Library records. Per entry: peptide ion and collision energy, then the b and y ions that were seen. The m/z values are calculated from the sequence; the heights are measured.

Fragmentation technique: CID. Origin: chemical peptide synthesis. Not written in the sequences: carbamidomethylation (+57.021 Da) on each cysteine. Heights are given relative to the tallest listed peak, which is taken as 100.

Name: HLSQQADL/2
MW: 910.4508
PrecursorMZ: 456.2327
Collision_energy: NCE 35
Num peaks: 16
132.102 5 y(1)
233.624 1 b(4)^2
247.129 28 y(2)
251.150 3 b(2)
297.653 2 b(5)^2
318.166 9 y(3)
333.172 9 b(6)^2
338.182 4 b(3)
390.685 100 b(7)^2
446.225 38 y(4)
466.241 14 b(4)
574.283 2 y(5)
594.299 21 b(5)
661.315 1 y(6)
665.337 44 b(6)
780.363 63 b(7)

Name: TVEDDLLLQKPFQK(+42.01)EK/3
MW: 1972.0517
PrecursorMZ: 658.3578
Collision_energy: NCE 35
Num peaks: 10
201.123 3 b(2)
537.801 1 y(8)^2
594.343 3 y(9)^2
650.885 2 y(10)^2
707.427 1 y(11)^2
764.940 2 y(12)^2
818.441 2 y(6)
822.454 6 y(13)^2
886.975 100 y(14)^2
936.509 1 y(15)^2

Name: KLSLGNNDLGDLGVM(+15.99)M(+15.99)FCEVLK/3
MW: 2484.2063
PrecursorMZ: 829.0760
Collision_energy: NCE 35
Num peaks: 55
242.186 1 b(2)
260.197 10 y(2)
324.673 1 y(5)^2
359.265 6 y(3)
364.208 1 b(7)^2
398.207 2 y(6)^2
421.722 2 b(8)^2
442.302 6 b(4)
471.725 5 y(7)^2
478.264 3 b(9)^2
488.308 11 y(4)
499.324 2 b(5)
506.775 3 b(10)^2
545.242 35 y(8)^2
564.288 7 b(11)^2
594.777 12 y(9)^2
613.367 6 b(6)
620.830 10 b(12)^2
623.287 41 y(10)^2
648.339 29 y(5)
649.341 24 b(13)^2
679.829 31 y(11)^2
698.875 35 b(14)^2
727.410 11 b(7)
737.343 16 y(12)^2
765.854 26 y(13)^2
772.393 52 b(15)^2
795.407 27 y(6)
822.396 3 y(14)^2
842.437 8 b(8)
845.911 14 b(16)^2
879.909 8 y(15)^2
919.445 28 b(17)^2
936.931 6 y(16)^2
942.442 37 y(7)
955.521 17 b(9)
999.460 23 b(18)^2
1012.542 8 b(10)
1022.463 11 y(18)^2
1063.981 28 b(19)^2
1079.005 8 y(19)^2
1089.478 72 y(8)
1113.516 53 b(20)^2
1122.521 12 y(20)^2
1127.569 21 b(11)
1170.058 100 b(21)^2
1179.063 10 y(21)^2
1188.546 11 y(9)
1240.653 25 b(12)
1245.568 29 y(10)
1297.675 10 b(13)
1358.652 1 y(11)
1396.743 13 b(14)
1530.700 2 y(13)
1543.778 2 b(15)

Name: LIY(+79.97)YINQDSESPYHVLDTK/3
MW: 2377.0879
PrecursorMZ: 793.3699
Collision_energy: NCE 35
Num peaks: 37
248.160 8 y(2)
356.703 7 y(6)^2
363.187 2 y(3)
470.205 11 b(3)
476.271 4 y(4)
486.761 3 y(8)^2
530.277 9 y(9)^2
575.340 4 y(5)
594.798 3 y(10)^2
633.268 10 b(4)
638.314 7 y(11)^2
695.828 8 y(12)^2
712.399 6 y(6)
746.352 10 b(5)
759.857 7 y(13)^2
816.879 10 y(14)^2
860.395 5 b(6)
873.421 5 y(15)^2
875.462 3 y(7)
902.385 5 b(14)^2
951.919 4 b(15)^2
954.952 29 y(16)^2
972.515 11 y(8)
988.454 5 b(7)
1008.461 2 b(16)^2
1059.547 9 y(9)
1065.975 29 b(17)^2
1076.467 100 y(17)^2
1103.481 7 b(8)
1116.498 4 b(18)^2
1133.009 11 y(18)^2
1188.589 21 y(10)
1190.513 1 b(9)
1275.622 2 y(11)
1319.556 2 b(10)
1390.649 1 y(12)
1406.588 1 b(11)

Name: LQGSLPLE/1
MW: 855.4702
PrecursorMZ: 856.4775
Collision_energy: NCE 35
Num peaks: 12
242.150 3 b(2)
261.145 2 y(2)
299.171 2 b(3)
358.197 100 y(3)
386.203 4 b(4)
471.281 34 y(4)
499.287 69 b(5)
558.313 1 y(5)
596.340 7 b(6)
615.335 12 y(6)
709.424 34 b(7)
743.393 3 y(7)

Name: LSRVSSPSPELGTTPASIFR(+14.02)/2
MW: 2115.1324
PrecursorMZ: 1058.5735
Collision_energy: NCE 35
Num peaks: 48
336.203 2 y(2)
357.224 5 b(3)
449.287 1 y(3)
456.293 3 b(4)
536.319 3 y(4)
543.325 5 b(5)
577.314 2 b(11)^2
603.330 1 y(11)^2
607.356 2 y(5)
630.357 11 b(6)
651.856 4 y(12)^2
656.349 2 b(13)^2
695.372 1 y(13)^2
704.409 20 y(6)
706.873 2 b(14)^2
727.410 2 b(7)
743.899 5 y(14)^2
755.399 1 b(15)^2
787.415 4 y(15)^2
805.457 8 y(7)
814.442 20 b(8)
830.931 1 y(16)^2
834.434 2 b(17)^2
880.465 2 y(17)^2
890.976 2 b(18)^2
906.504 7 y(8)
911.495 4 b(9)
958.515 11 y(18)^2
963.526 28 y(9)
964.510 8 b(19)^2
1002.031 6 y(19)^2
1040.537 100 b(10)
1076.610 50 y(10)
1153.621 20 b(11)
1205.652 3 y(11)
1210.643 10 b(12)
1302.705 37 y(12)
1311.690 11 b(13)
1389.737 7 y(13)
1412.738 29 b(14)
1486.790 57 y(14)
1573.822 15 y(15)
1580.828 10 b(16)
1660.854 15 y(16)
1667.860 7 b(17)
1759.922 11 y(17)
1780.944 8 b(18)
1928.012 27 b(19)

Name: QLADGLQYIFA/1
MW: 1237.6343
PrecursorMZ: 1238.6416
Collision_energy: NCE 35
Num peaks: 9
485.235 2 b(5)
598.320 13 b(6)
641.329 7 y(5)
726.378 11 b(7)
811.435 4 y(7)
889.441 28 b(8)
997.499 7 y(9)
1002.525 100 b(9)
1149.594 59 b(10)